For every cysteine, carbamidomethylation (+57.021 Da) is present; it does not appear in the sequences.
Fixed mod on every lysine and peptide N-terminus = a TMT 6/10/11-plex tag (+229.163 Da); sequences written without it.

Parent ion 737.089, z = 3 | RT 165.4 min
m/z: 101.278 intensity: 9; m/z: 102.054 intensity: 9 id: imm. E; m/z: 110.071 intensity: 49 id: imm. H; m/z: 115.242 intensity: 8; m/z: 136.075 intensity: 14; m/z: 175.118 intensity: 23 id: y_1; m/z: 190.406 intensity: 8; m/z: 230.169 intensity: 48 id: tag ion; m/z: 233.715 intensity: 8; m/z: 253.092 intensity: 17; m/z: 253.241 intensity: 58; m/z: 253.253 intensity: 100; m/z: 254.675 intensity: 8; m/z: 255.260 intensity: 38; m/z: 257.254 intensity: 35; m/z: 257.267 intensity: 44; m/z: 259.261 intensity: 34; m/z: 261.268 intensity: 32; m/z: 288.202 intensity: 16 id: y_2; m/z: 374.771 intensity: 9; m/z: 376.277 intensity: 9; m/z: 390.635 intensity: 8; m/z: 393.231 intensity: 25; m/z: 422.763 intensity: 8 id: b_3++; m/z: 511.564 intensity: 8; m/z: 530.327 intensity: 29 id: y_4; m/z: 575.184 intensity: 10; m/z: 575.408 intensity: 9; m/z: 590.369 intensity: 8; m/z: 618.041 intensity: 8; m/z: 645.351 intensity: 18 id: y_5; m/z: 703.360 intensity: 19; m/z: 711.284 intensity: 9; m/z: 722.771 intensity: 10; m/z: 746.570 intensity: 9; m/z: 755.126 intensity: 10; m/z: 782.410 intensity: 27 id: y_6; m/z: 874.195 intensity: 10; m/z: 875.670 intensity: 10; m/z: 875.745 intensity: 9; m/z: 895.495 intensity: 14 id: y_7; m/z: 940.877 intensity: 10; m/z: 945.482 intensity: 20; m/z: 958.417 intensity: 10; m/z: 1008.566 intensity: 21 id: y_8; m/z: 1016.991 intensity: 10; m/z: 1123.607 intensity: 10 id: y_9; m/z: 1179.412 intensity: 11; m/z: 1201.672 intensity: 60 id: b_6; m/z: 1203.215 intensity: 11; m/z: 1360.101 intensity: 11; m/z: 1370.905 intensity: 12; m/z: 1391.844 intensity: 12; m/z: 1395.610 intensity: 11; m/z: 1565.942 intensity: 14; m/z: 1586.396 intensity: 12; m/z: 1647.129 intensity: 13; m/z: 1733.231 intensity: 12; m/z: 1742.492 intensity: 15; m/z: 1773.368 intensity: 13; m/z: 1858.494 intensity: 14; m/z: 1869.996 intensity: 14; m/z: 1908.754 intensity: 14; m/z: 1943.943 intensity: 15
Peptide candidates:
1) KQELEDILHDLELR, probability 0.99
Calculated monoisotopic mass: 2208.2520 Da
Cleavages seen: 9 of 13
From protein: Myosin heavy chain (MGAL_10B062845, A0A8B6EPW8)
Species: Mytilus galloprovincialis
Measured neutral mass: 2208.245 Da
Order not shown by the fragments: K1-E3, L4-E5, L11-E12

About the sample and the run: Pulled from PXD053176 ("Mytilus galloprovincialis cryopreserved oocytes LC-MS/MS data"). Material from Mytilus galloprovincialis was analysed. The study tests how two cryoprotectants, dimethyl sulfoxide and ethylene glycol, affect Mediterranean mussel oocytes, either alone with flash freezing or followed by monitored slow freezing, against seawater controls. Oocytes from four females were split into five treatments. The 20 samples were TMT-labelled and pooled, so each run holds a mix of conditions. Conditions of this sample: material: oocytes; multiplexed conditions: seawater control, DMSO 1.5 M, ethylene glycol 1.5 M, each cryoprotectant with flash freezing or monitored slow freezing; fraction: 5. The proteins had been digested by trypsin. The mass spectrometer was LTQ Orbitrap Elite.